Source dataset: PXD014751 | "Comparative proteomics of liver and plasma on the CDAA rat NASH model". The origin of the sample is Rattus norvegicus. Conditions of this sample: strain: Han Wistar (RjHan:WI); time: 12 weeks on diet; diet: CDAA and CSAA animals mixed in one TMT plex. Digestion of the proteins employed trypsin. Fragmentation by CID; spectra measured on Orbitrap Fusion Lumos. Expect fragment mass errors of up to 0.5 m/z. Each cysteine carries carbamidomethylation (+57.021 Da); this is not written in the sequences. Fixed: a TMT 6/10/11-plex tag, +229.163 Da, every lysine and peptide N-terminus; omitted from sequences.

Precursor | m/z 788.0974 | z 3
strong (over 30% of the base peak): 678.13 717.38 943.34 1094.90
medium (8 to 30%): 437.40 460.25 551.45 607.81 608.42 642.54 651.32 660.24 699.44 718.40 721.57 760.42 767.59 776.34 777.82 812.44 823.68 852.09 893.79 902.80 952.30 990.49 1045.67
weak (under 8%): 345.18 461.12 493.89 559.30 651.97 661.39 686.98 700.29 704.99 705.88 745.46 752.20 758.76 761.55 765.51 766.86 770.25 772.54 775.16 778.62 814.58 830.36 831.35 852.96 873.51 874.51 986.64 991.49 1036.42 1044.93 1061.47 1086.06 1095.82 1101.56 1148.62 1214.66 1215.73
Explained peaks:
| m/z | ion |
|---|---|
| 943.34 | b16-H2O++ |
| 1094.90 | b19++ |
| 717.38 | y7+ |
| 678.13 | b11-H2O++ |
| 460.25 | y4+ |
| 852.09 | b14++ |
| 642.54 | b10-H2O++ or y6-H2O+ |
| 660.24 | y6+ |
| 607.81 | b9++ |
| 651.32 | b10++ |
| 952.30 | b16++ |
| 902.80 | b15++ |
| 551.45 | b8++ |
| 718.40 | y7+ M+1 |
| 823.68 | b13++ |
| 990.49 | y9+ |
| 699.44 | y7-H2O+ |
| 812.44 | y8-H2O+ |
| 437.40 | b6++ |
| 760.42 | b5+ |
| 766.86 | b12++ |
| 873.51 | b6+ |
| 986.64 | b7+ |
| 559.30 | y5+ |
| 830.36 | y8+ |
| 461.12 | y4+ M+1 |
| 345.18 | y3+ |
| 1214.66 | b9+ |
| 661.39 | y6+ M+1 |
| 1101.56 | b8+ |
| 1215.73 | b9+ M+1 |
| 831.35 | y8+ M+1 |
| 1061.47 | y10+ |
| 686.98 | b11++ |
| 761.55 | b5+ M+1 |
| 1148.62 | y11+ |
| 991.49 | y9+ M+1 |
| 874.51 | b6+ M+1 |
| 700.29 | y7-H2O+ M+1 |
| 745.46 | y14++ |
Assignment: STQTLILDLSACLGTVDAVR
Estimated confidence: very strong
Monoisotopic mass: 2361.2777 Da
Bonds covered: 14 of 19
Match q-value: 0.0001
Protein: Sialate O-acetylesterase (Siae, P82450)
Residues: 487-506
Protein's organism: Rattus norvegicus
Precursor neutral mass: 2361.270 Da